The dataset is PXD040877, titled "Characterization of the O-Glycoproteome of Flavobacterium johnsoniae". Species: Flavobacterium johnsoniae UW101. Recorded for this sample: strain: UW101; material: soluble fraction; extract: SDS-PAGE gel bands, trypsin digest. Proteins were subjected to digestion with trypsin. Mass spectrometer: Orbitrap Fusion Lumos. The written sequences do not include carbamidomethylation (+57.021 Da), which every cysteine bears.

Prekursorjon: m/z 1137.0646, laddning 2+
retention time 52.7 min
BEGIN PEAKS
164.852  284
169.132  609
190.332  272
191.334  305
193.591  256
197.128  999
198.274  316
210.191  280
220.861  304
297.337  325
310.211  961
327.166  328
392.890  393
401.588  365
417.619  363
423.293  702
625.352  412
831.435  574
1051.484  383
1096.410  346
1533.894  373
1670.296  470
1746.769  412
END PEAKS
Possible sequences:
  [Delta:H(2)C(2)]-AVILSDIFQSGFSNEELYSK [0.40]
  anything else [0.60]
Measured neutral mass: 2272.115 Da
Ion assignments: {"197.128": "b2", "310.211": "b3", "423.293": "b4", "169.132": "a2", "625.352": "b6", "1746.769": "y15-NH3"}